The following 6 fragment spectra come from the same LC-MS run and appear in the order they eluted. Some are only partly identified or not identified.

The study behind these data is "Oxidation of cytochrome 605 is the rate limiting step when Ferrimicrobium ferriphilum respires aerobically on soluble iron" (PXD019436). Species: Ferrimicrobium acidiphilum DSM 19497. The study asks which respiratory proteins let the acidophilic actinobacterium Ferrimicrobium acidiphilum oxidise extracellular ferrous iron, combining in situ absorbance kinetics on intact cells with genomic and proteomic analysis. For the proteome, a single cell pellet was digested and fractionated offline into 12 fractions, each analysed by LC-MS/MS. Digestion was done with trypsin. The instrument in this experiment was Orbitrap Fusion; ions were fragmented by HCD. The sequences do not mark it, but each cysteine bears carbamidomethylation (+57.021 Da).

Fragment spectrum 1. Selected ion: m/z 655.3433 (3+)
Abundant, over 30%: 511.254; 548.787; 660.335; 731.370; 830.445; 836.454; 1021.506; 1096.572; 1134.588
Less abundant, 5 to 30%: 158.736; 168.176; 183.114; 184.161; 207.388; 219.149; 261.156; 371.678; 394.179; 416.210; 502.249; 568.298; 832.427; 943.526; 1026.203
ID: VFM[Oxidation]KPETTALVANN[Deamidated]AVNK
Estimated probability: 40%
Other contenders: VFM[Oxidation]KPETTALVAN[Deamidated]NAVNK (40%)
Peaks accounted for (best match): y2 (261.16), y6 (660.34), y7 (731.37), y8 (830.45), y9 (943.53), b3 (394.18), b9 (1021.51), b9^2+ (511.25), b10 (1134.59), b7-H2O^2+ (416.21), b9-H2O^2+ (502.25), a2 (219.15)

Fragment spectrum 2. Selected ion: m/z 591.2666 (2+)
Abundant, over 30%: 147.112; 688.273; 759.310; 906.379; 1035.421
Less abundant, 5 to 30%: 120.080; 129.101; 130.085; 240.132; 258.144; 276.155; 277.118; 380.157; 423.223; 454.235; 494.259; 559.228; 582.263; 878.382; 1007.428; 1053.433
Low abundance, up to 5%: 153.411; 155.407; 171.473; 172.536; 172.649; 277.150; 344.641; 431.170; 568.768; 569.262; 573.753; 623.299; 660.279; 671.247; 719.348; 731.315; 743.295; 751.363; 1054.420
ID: [Formyl]-MDRQEAFEK
Estimated probability: 90%
Other contenders: none close
Mods: formylation on the N-terminus | Calculated mass: 1180.5183 Da | Cleavages seen: 7 of 8
Peaks accounted for: y1 (147.11), y2 (276.16), y3 (423.22), y4 (494.26), y5 (623.30), y6 (751.36), y7^2+ (454.24), b3 (431.17), b4 (559.23), b5 (688.27), b5^2+ (344.64), b6 (759.31), b6^2+ (380.16), b7 (906.38), b8 (1035.42), y1-H2O (129.10), y1-NH3 (130.09), y2-H2O (258.14), b5-NH3 (671.25), a5 (660.28), a6 (731.32), a7 (878.38), a8 (1007.43), precursor-H2O^2+ (582.26), internal FE (277.12), imm F (120.08)

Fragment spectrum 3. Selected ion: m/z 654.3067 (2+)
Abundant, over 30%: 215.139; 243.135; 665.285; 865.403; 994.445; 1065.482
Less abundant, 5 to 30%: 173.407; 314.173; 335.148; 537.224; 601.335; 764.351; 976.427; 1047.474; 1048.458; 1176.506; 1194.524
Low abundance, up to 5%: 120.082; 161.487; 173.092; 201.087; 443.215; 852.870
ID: LEAETVQW[Oxidation]CR
Estimated probability: 90%
Other contenders: none close
Mods: oxidation on W8 | Calculated mass: 1306.5976 Da | Cleavages seen: 8 of 9
Peaks accounted for: y2 (335.15), y3 (537.22), y4 (665.29), y5 (764.35), y6 (865.40), y7 (994.45), y8 (1065.48), y9 (1194.52), b2 (243.14), b3 (314.17), b4 (443.22), y7-H2O (976.43), y8-H2O (1047.47), y8-NH3 (1048.46), y9-H2O (1176.51), a2 (215.14), internal EA-CO (173.09), internal EA (201.09)

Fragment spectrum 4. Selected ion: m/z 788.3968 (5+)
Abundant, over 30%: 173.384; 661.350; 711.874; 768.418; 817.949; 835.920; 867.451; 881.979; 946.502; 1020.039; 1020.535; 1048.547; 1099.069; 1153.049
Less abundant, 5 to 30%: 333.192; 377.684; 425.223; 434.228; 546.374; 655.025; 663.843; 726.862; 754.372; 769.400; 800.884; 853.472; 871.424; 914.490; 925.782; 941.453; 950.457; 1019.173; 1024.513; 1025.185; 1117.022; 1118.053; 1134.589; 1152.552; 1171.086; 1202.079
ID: HRFDPTIPAFGSWSAATGFQ[Deamidated]GAVLTGTTRPVYVDGTR
Estimated probability: 90%
Other contenders: none close
Mods: deamidation on Q20 | Calculated mass: 3936.9547 Da | Cleavages seen: 16 of 36
Peaks accounted for: y3 (333.19), y12^2+ (661.35), y13^2+ (711.87), y14^2+ (768.42), y15^2+ (817.95), y16^2+ (853.47), y17^2+ (881.98), y18^2+ (946.50), y19^2+ (1020.04), y20^2+ (1048.55), y21^2+ (1099.07), y22^2+ (1134.59), y30^3+ (1024.51), b6 (754.37), b6^2+ (377.68), b7 (867.45), b7^2+ (434.23), b12^2+ (663.84), b15^2+ (835.92), b16^2+ (871.42), b18^2+ (950.46), b21^2+ (1117.02), b22^2+ (1152.55), b23^2+ (1202.08), b27^3+ (925.78), b7-H2O^2+ (425.22), b18-H2O^2+ (941.45), y19^2+ 13C (1020.54)

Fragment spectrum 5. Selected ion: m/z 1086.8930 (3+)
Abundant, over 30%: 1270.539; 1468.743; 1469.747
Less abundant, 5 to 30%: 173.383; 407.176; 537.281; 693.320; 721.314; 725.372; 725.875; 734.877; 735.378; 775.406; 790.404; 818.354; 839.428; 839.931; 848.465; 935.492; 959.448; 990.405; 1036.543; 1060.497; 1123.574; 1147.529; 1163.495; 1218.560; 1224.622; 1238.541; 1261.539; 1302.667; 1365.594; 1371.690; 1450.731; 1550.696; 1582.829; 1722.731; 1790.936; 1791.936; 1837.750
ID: ASYSGPVKPSLSQFVELPFTSTSAEFNVLR
Estimated probability: 90%
Other contenders: none close
Mods: none | Calculated mass: 3257.6608 Da | Cleavages seen: 11 of 29
Peaks accounted for: y7 (848.47), y8 (935.49), y9 (1036.54), y10 (1123.57), y11 (1224.62), y12 (1371.69), y13 (1468.74), y13^2+ (734.88), b8 (790.40), b13 (1302.67), b14^2+ (725.37), b16^2+ (839.43), b17 (1790.94), y13-H2O (1450.73), y13-H2O^2+ (725.88), y16-H2O (1791.94), y13^2+ 13C (735.38), b16^2+ 13C (839.93), y13 13C (1469.75)

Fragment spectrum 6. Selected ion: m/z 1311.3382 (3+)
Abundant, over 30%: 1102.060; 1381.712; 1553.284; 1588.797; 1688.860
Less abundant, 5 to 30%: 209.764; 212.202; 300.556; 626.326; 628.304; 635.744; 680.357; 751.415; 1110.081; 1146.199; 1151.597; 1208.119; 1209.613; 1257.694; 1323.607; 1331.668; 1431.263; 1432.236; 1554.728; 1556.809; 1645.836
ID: TGINGLSIADEVTM[Oxidation]VIVPDLVTAATRPDGTIDLAMW[Dioxidation]K
Estimated probability: 30%
Other contenders: TGINGLSIADEVTM[Oxidation]VIVPDLVTAATRPDGTIDLAM[Dioxidation]WK (10%)
Peaks accounted for (best match): y20^2+ (1102.06), y21^2+ (1151.60), y25^2+ (1381.71), y26^2+ (1431.26), y28^2+ (1553.28), y29^2+ (1588.80), y31^2+ (1688.86), y29-CH4SO^2+ (1556.81)